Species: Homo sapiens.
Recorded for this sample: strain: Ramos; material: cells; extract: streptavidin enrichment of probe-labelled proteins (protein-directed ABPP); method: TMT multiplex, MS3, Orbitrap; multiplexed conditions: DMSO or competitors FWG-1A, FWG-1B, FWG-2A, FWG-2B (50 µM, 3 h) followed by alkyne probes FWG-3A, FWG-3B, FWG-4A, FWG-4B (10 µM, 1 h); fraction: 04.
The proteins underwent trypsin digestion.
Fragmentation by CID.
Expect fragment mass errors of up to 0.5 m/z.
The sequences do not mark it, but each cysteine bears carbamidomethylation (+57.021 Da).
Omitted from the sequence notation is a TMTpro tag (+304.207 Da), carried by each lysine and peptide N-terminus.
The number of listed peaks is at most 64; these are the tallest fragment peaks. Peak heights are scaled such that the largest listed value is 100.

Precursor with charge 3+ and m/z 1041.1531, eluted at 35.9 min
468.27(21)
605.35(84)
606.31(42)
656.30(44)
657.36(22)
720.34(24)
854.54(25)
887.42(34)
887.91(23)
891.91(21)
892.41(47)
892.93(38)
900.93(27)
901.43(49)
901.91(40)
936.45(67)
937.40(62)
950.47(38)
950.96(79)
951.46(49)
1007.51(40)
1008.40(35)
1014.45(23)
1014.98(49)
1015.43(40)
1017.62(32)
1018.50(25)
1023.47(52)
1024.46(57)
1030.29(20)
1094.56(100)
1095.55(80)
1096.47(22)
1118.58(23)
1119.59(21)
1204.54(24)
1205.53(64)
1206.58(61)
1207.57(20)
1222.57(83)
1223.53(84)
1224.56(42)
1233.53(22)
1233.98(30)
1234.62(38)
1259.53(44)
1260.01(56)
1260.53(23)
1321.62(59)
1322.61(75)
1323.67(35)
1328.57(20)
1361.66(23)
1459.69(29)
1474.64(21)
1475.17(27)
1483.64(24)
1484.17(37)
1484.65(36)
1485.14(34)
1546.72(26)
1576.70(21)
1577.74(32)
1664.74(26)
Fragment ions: 605.35 (y(5)); 720.34 (y(6) +D); 936.45 (y(8) +SE); 1007.51 (y(9) +A); 1094.56 (y(10) +S); 1222.57 (y(11) +Q); 1321.62 (y(12) +V); 1233.98 (y(23)(2+)); 468.27 (b(1) +Y); 656.30 (b(3) +ST); 854.54 (b(5) +PT); 1017.62 (b(6) +Y); 1118.58 (b(7) +T); 1576.70 (b(12)); 900.93 (b(14)(2+) +SH); 950.96 (b(15)(2+) +V); 1014.98 (b(16)(2+) +Q); 1259.53 (b(21)(2+)); 1474.64 (b(25)(2+)); 1204.54 (y(11)-18); 891.91 (b(14)-18(2+)); 606.31 (y(5) 13C); 657.36 (b(3) 13C); 1018.50 (b(6) 13C); 1095.55 (y(10) 13C)
Call: YSTPTYTGGQSESHVQSASEDTVTER - almost certain, 99%
Molecular formula: C124[13C]7H202N34[15N]2O52
Precursor mass error: -2.2 ppm
Intensity explained: 42%
Bond coverage: 14 of 25
Protein match: tRNA (guanine(27)-N(2))-dimethyltransferase (TRMT1L, Q7Z2T5)
Protein positions: 691-716
Species: Homo sapiens
Measured neutral mass: 3120.437 Da